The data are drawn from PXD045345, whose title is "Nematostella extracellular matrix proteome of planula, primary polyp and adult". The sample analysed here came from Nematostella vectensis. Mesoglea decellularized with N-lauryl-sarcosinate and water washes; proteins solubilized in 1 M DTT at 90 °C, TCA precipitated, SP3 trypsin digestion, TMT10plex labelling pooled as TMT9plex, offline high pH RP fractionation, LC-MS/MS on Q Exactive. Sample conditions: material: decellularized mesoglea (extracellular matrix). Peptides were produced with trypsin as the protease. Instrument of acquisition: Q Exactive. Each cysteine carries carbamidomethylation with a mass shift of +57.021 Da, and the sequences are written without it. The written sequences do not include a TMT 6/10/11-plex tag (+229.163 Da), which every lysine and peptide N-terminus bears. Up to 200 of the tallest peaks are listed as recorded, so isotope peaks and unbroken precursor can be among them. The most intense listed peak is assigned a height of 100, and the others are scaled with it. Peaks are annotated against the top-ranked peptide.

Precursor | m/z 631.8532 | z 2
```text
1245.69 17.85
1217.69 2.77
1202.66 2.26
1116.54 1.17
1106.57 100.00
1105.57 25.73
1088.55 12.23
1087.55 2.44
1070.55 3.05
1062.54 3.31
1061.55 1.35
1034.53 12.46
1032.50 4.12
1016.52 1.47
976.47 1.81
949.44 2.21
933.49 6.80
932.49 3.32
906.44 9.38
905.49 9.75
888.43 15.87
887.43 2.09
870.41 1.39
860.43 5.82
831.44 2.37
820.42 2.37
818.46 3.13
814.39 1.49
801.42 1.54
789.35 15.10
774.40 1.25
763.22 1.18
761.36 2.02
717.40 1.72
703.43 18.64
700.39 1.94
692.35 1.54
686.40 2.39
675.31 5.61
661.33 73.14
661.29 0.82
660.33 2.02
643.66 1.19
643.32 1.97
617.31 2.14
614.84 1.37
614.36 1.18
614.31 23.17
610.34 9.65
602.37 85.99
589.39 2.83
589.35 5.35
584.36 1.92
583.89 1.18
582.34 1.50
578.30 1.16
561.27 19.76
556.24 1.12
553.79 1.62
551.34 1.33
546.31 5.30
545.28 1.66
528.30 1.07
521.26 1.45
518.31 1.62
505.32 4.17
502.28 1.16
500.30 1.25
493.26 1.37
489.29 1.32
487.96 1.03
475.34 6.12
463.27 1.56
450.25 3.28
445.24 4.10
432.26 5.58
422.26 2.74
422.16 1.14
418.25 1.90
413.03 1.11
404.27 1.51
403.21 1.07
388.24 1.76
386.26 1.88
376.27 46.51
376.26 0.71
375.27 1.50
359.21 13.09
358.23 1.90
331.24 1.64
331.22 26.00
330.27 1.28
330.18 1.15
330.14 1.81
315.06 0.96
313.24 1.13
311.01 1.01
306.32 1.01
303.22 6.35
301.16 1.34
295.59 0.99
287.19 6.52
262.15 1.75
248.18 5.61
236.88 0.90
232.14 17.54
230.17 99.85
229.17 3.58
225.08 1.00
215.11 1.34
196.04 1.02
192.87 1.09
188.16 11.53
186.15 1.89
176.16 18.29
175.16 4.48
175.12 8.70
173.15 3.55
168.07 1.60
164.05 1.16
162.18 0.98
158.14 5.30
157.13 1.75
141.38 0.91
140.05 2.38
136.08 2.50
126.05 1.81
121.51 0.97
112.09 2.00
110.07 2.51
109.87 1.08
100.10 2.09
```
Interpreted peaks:
376.27,y1
505.32,y2
602.37,y3
717.40,y4
831.44,y5
932.49,y6
331.22,b1
432.26,b2
546.31,b3
661.33,b4
887.43,b6
584.36,y3-H2O
643.32,b4-H2O
303.22,a1
404.27,a2
518.31,a3
230.17,whole tag
What it could be:
- TTNDPEK - 0.99
Modifications: only the fixed ones
Monoisotopic mass: 1261.6920 Da
Precursor error: -0.1 ppm
Protein match: Protein kinase domain-containing protein (NEMVEDRAFT_v1g94990, A7RVU0)
Organism: Nematostella vectensis
Precursor neutral mass: 1261.692 Da
Order not shown by the fragments: none